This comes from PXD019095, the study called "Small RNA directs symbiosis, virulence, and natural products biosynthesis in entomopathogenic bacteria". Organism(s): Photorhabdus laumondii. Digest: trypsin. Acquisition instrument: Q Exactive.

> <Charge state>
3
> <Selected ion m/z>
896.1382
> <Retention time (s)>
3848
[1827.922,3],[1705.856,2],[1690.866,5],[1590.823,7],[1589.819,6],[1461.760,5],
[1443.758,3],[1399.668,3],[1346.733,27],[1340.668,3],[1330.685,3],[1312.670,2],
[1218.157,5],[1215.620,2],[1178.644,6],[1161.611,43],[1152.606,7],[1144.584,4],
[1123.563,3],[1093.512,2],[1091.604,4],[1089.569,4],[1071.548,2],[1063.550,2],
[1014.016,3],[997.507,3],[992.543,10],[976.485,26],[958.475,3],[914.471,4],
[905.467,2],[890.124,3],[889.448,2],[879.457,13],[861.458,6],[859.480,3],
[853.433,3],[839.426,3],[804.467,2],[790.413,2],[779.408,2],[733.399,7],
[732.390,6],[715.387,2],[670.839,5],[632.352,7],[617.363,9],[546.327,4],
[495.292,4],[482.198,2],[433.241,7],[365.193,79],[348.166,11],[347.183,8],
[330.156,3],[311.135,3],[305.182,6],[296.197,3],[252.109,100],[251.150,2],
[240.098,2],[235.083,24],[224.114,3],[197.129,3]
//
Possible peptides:
1) NHIPVVAQHTGADPASVIFDAIQSAK - 99%
Elemental formula: C119H188N34O37
Mass error: +2.0 ppm
Bonds covered: 18 of 25
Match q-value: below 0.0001
Marked peaks:
m/z 197.13: internal-PV
m/z 224.11: a2
m/z 235.08: b2-NH3
m/z 251.15: internal-HI
m/z 252.11: b2
m/z 296.20: internal-PVV
m/z 305.18: y3
m/z 347.18: b3-H2O
m/z 348.17: b3-NH3
m/z 365.19: b3
m/z 433.24: y4
m/z 495.29: internal-PVVAQ
m/z 546.33: y5
m/z 617.36: y6
m/z 632.35: internal-PVVAQH
m/z 670.84: b13^2
m/z 732.39: y7
m/z 839.43: b17-NH3^2
m/z 859.48: b8
m/z 879.46: y8
m/z 905.47: y18-H2O^2
m/z 914.47: y18^2
m/z 992.54: y9
m/z 1014.02: y20^2
m/z 1063.55: y21^2
m/z 1091.60: y10
m/z 1152.61: y23-H2O^2
m/z 1161.61: y23^2
m/z 1178.64: y11
m/z 1218.16: y24^2
m/z 1312.67: a13
m/z 1340.67: b13
m/z 1346.73: y13
m/z 1443.76: y14-H2O
m/z 1461.76: y14
m/z 1589.82: y16
m/z 1590.82: y16 isotope
m/z 1690.87: y17
m/z 1827.92: y18